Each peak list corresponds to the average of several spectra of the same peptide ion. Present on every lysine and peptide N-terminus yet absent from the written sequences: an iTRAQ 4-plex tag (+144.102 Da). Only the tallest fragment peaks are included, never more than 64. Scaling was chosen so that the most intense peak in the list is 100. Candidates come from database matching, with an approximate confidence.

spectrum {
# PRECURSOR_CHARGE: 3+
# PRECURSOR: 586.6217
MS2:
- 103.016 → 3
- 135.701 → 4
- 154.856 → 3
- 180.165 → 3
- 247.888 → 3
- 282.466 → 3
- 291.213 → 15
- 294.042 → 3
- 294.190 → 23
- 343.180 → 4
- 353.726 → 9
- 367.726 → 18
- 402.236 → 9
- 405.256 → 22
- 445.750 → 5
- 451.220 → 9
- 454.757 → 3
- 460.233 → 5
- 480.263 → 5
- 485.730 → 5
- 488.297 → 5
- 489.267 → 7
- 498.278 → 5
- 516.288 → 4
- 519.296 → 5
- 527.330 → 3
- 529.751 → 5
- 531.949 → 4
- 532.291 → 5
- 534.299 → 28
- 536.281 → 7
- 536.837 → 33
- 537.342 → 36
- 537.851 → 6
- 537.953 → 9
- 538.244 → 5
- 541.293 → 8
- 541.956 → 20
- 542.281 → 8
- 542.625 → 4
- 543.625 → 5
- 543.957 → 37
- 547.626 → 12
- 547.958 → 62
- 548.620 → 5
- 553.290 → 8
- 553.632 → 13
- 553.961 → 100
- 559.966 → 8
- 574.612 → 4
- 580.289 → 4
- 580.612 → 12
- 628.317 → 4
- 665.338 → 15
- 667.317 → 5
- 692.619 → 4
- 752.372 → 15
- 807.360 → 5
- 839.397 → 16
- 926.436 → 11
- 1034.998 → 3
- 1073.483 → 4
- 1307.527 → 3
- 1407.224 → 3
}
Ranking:
- KST(ph)FSSSMENK (confidence 0.55)
- KS(ph)TFSSSMENK (confidence 0.45)
Protein: Phosphatidylinositol 4-phosphate 5-kinase (PIP5K, Q8I239)
Location: 452-462
Peak labels (first sequence):
ion	m/z
parent-H3PO4^3+	553.961
y3	534.299
b3-H3PO4^2+	294.190
y2	405.256
b4-H3PO4^2+	367.726
y6	839.397
y5	752.372
y4	665.338
y1	291.213
parent-H2O^3+	580.612
y7	926.436
b5-H2O^2+	451.220
b7-H3PO4^2+	498.278
b5^2+	460.233
b3^2+	343.180
y3-H2O	516.288
b9-H3PO4^2+	628.317
b6-H3PO4^2+	454.757

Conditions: The sample was sourced from Plasmodium falciparum. Fragmentation by HCD.